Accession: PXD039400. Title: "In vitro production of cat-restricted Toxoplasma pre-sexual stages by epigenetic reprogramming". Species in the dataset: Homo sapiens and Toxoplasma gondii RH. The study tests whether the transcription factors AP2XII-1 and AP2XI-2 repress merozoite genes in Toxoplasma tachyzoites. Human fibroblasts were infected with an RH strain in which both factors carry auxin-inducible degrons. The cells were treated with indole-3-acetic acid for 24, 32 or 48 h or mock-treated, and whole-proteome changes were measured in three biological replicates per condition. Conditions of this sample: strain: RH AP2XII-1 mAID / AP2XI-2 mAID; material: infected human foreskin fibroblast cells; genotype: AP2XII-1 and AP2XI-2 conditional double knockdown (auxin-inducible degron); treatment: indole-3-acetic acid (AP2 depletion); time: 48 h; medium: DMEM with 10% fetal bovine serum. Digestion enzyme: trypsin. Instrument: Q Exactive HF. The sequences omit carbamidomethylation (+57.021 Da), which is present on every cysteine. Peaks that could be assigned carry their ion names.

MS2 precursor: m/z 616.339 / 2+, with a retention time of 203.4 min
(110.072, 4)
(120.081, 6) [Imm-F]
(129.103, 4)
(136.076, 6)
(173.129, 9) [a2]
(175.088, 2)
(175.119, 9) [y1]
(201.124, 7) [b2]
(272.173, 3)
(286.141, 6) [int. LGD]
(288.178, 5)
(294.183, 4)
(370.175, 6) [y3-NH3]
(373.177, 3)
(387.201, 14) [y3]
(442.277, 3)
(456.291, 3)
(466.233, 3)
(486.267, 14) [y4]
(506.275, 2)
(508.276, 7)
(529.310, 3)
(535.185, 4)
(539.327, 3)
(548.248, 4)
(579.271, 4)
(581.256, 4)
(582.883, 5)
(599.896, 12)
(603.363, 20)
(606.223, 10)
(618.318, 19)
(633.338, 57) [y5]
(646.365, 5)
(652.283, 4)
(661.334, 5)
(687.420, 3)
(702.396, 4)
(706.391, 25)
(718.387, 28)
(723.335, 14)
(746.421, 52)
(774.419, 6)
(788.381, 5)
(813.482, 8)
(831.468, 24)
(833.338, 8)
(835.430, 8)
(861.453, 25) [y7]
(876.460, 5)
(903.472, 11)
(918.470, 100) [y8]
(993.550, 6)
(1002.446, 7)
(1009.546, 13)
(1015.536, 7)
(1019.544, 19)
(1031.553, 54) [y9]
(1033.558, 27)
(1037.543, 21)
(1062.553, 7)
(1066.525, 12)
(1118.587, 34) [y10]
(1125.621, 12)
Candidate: LSLGDIFVPDR (very strong)
Mods: none
Elemental formula: C56H90N14O17
Theoretical neutral mass: 1230.6608 Da
Precursor neutral mass: 1230.663 Da